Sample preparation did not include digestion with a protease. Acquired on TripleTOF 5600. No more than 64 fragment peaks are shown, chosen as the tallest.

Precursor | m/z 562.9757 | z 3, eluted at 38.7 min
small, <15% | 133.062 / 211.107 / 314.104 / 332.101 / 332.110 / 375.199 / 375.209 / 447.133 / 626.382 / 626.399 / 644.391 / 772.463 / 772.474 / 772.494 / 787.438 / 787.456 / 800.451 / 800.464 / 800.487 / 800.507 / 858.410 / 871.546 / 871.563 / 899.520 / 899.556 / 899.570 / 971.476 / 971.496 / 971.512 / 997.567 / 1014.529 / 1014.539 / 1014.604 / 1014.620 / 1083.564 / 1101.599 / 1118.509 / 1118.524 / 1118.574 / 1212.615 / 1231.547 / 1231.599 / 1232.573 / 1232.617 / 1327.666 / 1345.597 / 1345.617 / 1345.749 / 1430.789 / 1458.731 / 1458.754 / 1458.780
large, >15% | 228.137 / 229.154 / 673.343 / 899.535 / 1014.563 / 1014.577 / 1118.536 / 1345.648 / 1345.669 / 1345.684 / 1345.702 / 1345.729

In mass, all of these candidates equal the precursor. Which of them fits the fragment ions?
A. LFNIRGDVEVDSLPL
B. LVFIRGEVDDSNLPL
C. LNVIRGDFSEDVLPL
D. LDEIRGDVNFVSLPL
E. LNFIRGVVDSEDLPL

Candidate E.

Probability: 99%
Peak identities: y2 at 229.15, y6 at 673.34, b2 at 228.14, b3 at 375.20, b5 at 644.39, b7 at 800.49, b8 at 899.56, b9 at 1014.58, b10 at 1101.60, b12 at 1345.67, b13 at 1458.75, b2-NH3 at 211.11, b5-H2O at 626.38, b11-H2O at 1212.62, b12-H2O at 1327.67, internal-DSE at 332.11